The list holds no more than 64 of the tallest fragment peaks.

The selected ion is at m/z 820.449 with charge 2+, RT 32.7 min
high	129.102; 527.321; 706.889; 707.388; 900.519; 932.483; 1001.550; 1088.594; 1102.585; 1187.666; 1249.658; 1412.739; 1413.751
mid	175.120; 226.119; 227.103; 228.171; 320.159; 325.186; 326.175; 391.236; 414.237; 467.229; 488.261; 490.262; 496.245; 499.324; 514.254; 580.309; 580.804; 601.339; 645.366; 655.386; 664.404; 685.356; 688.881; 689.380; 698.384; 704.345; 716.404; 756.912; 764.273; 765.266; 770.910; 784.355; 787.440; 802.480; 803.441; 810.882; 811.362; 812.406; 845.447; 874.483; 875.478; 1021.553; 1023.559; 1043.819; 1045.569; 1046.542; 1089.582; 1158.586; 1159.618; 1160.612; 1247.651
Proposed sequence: VKYFGLSEAGAQTIR
Assignment confidence: 0.45
Also possible: VKYFGLSEAGAQTLR, probability 0.45
Measured neutral mass: 1638.883 Da
Interpreted peaks (top candidate): y1 at 175.120, b2 at 228.171, b3 at 391.236, int. AQTI at 414.237, y6 at 645.366, y7 at 716.404, y14^2+ at 770.910, y8 at 845.447, y9 at 932.483, y10 at 1045.569, y11 at 1102.585, y12 at 1249.658

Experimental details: The peptides result from digestion with trypsin. Instrument: LTQ Orbitrap Elite, HCD.